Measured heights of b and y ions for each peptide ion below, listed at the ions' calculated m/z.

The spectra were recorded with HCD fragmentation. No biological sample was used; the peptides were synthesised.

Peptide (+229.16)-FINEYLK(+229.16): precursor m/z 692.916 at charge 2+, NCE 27
376.276=100 = y(1)
377.239=98 = b(1)
489.360=42 = y(2)
490.323=68 = b(2)
604.366=28 = b(3)
652.423=65 = y(3)
733.408=60 = b(4)
781.466=20 = y(4)
895.509=53 = y(5)
1008.593=51 = y(6)

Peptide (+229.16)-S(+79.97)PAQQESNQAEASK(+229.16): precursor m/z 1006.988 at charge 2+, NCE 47
376.276=93 = y(1)
397.169=85 = b(1)
463.308=95 = y(2)
534.345=100 = y(3)
565.258=15 = b(3)
663.387=46 = y(4)
693.317=7 = b(4)
734.425=33 = y(5)
862.483=9 = y(6)
976.526=6 = y(7)
1063.558=11 = y(8)
1192.601=9 = y(9)

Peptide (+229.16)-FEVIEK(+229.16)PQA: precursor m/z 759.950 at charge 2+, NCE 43
218.114=5 = y(2)
315.166=20 = y(3)
377.239=31 = b(1)
506.281=100 = b(2)
602.871=12 = b(6)^2
605.350=70 = b(3)
651.397=2 = b(7)^2
672.424=19 = y(4)
715.426=2 = b(8)^2
718.434=34 = b(4)
801.467=9 = y(5)
847.476=37 = b(5)
914.551=6 = y(6)
1013.619=4 = y(7)
1142.662=2 = y(8)

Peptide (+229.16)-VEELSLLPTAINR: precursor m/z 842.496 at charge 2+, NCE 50
175.119=54 = y(1)
289.162=11 = y(2)
329.239=51 = b(1)
402.246=4 = y(3)
458.281=67 = b(2)
473.283=7 = y(4)
574.331=2 = y(5)
587.324=100 = b(3)
671.383=11 = y(6)
700.408=51 = b(4)
784.468=3 = y(7)
787.440=63 = b(5)
900.524=11 = b(6)
984.584=2 = y(9)
1013.608=2 = b(7)
1097.668=1 = y(10)

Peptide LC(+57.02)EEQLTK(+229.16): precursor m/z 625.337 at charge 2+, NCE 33
274.122=37 = b(2)
376.276=50 = y(1)
403.165=13 = b(3)
477.323=100 = y(2)
532.207=7 = b(4)
590.407=57 = y(3)
660.266=7 = b(5)
718.466=33 = y(4)
847.509=25 = y(5)
976.551=31 = y(6)

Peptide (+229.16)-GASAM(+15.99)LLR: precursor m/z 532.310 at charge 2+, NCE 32
175.119=100 = y(1)
287.192=6 = b(1)
288.203=4 = y(2)
358.229=7 = b(2)
389.218=2 = y(7)^2
401.287=7 = y(3)
445.261=8 = b(3)
516.298=19 = b(4)
663.333=43 = b(5)
706.392=6 = y(6)
776.417=37 = b(6)
777.429=14 = y(7)
889.501=21 = b(7)

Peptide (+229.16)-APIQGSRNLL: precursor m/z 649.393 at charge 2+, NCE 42
132.102=2 = y(1)
245.186=4 = y(2)
301.207=100 = b(1)
398.260=12 = b(2)
470.282=20 = b(7)^2
499.293=1 = y(9)^2
511.344=31 = b(3)
515.330=3 = y(4)
527.304=9 = b(8)^2
583.846=2 = b(9)^2
602.362=2 = y(5)
639.403=18 = b(4)
659.383=11 = y(6)
696.424=8 = b(5)
783.456=6 = b(6)
787.442=11 = y(7)
900.526=6 = y(8)
997.579=46 = y(9)

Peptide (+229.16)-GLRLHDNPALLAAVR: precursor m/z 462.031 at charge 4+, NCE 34
175.119=12 = y(1)
274.187=3 = y(2)
278.692=1 = b(3)^2
307.854=3 = b(6)^3
345.224=12 = y(3)
345.868=18 = b(7)^3
378.219=5 = b(8)^3
403.764=5 = b(5)^2
416.262=34 = y(4)
461.277=33 = b(6)^2
518.298=100 = b(7)^2
529.346=27 = y(5)
566.825=21 = b(8)^2
602.343=40 = b(9)^2
642.430=22 = y(6)
658.885=10 = b(10)^2
713.467=1 = y(7)
921.547=1 = b(6)
1035.590=1 = b(7)

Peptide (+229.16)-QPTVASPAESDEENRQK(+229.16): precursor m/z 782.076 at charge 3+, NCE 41
330.721=2 = y(3)^2
358.229=100 = b(1)
376.276=20 = y(1)
387.743=15 = y(4)^2
452.264=8 = y(5)^2
455.282=4 = b(2)
504.334=17 = y(2)
516.785=30 = y(6)^2
556.329=19 = b(3)
574.299=2 = y(7)^2
617.815=12 = y(8)^2
655.398=20 = b(4)
660.435=3 = y(3)
682.336=3 = y(9)^2
717.855=2 = y(10)^2
726.435=19 = b(5)
766.381=24 = y(11)^2
774.478=10 = y(4)
809.897=13 = y(12)^2
813.467=18 = b(6)
845.416=9 = y(13)^2
894.950=5 = y(14)^2
903.521=5 = y(5)
945.474=4 = y(15)^2
981.557=2 = b(8)
984.977=3 = b(16)^2
994.000=17 = y(16)^2
1032.564=15 = y(6)
1110.599=2 = b(9)
1147.590=3 = y(7)
1234.623=11 = y(8)
1312.658=2 = b(11)
1363.665=4 = y(9)
1434.702=6 = y(10)
1531.755=23 = y(11)
1618.787=7 = y(12)
1689.824=7 = y(13)
1788.893=2 = y(14)

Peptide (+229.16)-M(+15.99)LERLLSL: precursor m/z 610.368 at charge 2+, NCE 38
132.102=28 = y(1)
219.134=100 = y(2)
332.218=8 = y(3)
377.206=22 = b(1)
388.220=36 = b(4)^2
444.762=12 = b(5)^2
490.290=20 = b(2)
501.304=45 = b(6)^2
544.820=22 = b(7)^2
601.403=48 = y(5)
619.332=14 = b(3)
730.446=30 = y(6)
843.530=51 = y(7)
888.517=6 = b(5)
1001.602=73 = b(6)

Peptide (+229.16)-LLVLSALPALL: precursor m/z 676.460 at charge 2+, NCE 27
132.102=2 = y(1)
245.186=18 = y(2)
413.276=56 = y(4)
526.360=4 = y(5)
555.407=3 = b(3)
668.491=6 = b(4)
755.523=4 = b(5)
826.560=44 = b(6)
939.644=100 = b(7)
1107.734=23 = b(9)

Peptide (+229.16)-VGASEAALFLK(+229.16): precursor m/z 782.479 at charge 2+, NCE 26
329.239=75 = b(1)
376.276=100 = y(1)
386.260=23 = b(2)
457.297=42 = b(3)
489.360=52 = y(2)
544.329=18 = b(4)
636.428=62 = y(3)
673.372=55 = b(5)
744.409=38 = b(6)
749.512=43 = y(4)
815.446=51 = b(7)
820.549=39 = y(5)
891.586=35 = y(6)
928.530=57 = b(8)
1075.599=51 = b(9)
1107.661=35 = y(8)
1178.698=16 = y(9)
1188.683=53 = b(10)
1235.720=80 = y(10)

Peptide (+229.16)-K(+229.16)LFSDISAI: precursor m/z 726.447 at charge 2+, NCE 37
132.102=3 = y(1)
203.139=3 = y(2)
467.810=3 = b(4)^2
525.323=100 = b(5)^2
581.865=13 = b(6)^2
587.428=3 = b(1)
625.381=23 = b(7)^2
660.900=5 = b(8)^2
700.512=1 = b(2)
1049.640=6 = b(5)